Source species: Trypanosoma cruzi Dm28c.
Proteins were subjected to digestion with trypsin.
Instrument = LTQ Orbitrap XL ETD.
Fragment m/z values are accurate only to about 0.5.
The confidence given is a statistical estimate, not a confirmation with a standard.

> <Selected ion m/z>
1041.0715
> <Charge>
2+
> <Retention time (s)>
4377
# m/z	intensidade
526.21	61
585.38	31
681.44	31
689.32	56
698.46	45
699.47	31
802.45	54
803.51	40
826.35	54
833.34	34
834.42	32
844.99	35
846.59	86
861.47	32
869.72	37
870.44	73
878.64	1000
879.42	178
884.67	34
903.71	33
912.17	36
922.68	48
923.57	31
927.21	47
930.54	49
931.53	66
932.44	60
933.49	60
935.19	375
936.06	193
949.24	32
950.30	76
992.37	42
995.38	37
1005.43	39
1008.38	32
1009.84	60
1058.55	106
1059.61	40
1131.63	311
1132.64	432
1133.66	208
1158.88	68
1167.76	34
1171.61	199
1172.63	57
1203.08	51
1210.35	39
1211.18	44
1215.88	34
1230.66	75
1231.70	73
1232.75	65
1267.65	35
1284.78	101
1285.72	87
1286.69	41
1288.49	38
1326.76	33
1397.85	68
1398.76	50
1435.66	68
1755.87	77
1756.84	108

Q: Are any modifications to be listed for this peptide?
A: Yes. What should be reported: oxidation on M6.

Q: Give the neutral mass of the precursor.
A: The m/z less the proton mass (1.00728), all multiplied by 2, is 2080.128 Da.

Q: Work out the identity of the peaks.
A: y4+ 526.21; y5+ 689.32; y6+ 802.45; y7+ 930.54; y8+ 1058.55; y9+ 1171.61; y10+ 1284.78; y11+ 1397.85; y14+ 1755.87; y14++ 878.64; y15++ 935.19; y10-NH3+ 1267.65; y8+ isotope 1059.61; y9+ isotope 1172.63; y10+ isotope 1285.72; y11+ isotope 1398.76

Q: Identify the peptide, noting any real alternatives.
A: LVIPNM[+15.9949]LLLQQLYDTYK, 0.99

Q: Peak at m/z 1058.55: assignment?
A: m/z 1058.55 represents y8+, namely the last 8 residues (QQLYDTYK), charge 1+.

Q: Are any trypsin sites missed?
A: Missed sites: 0.

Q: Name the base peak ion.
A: m/z: 878.64 | Ion: y14++ | Description: the last 14 residues (PNMLLLQQLYDTYK), charge 2+